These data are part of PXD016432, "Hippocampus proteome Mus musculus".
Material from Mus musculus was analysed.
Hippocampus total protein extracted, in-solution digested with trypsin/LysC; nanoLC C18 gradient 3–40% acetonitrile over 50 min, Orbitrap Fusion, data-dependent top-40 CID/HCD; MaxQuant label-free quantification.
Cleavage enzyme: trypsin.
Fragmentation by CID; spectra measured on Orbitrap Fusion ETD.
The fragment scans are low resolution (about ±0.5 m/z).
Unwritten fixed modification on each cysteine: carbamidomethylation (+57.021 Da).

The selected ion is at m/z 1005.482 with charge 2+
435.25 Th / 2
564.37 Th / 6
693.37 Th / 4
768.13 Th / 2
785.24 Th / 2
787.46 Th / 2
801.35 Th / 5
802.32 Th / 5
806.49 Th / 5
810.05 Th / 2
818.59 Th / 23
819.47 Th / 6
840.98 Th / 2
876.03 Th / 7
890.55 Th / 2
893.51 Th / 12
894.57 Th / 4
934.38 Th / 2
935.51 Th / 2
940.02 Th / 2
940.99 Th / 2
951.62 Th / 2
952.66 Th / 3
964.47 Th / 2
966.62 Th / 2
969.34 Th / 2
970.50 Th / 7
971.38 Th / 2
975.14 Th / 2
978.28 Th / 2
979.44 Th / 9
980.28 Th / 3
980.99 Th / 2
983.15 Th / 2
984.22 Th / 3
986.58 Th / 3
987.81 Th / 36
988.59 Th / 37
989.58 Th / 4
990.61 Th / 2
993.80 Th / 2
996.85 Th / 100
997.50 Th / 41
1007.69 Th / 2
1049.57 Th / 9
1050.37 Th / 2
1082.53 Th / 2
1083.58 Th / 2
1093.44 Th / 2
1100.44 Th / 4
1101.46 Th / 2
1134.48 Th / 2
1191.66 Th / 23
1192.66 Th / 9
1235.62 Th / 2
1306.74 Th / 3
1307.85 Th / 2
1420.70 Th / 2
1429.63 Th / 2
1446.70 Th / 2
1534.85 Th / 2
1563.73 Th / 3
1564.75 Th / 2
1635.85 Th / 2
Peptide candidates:
#1 QMDTNNDGKLSLEEFIR [almost certain]
Matched intensity: 57%; Backbone bonds with an ion: 10 of 16; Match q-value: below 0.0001; Protein: Neuron-specific calcium-binding protein hippocalcin (Hpca, P84075); Residues: 155-171; Species: Mus musculus; Neutral mass: 2008.949 Da; Order taken from the database: Q1-M2, T4-N5, G8-L10, F15-R17
Assignments: [(435.25, "y3"), (564.37, "y4"), (693.37, "y5"), (801.35, "b7-H2O"), (806.49, "y6"), (818.59, "y14(2+)"), (876.03, "y15(2+)"), (893.51, "y7"), (894.57, "y7 M+1"), (986.58, "b9-H2O"), (988.59, "y8-H2O"), (996.85, "parent-H2O(2+)"), (1100.44, "b10-NH3"), (1101.46, "b10-NH3 M+1"), (1191.66, "y10"), (1192.66, "y10 M+1"), (1306.74, "y11"), (1307.85, "y11 M+1"), (1420.70, "y12"), (1446.70, "b13")]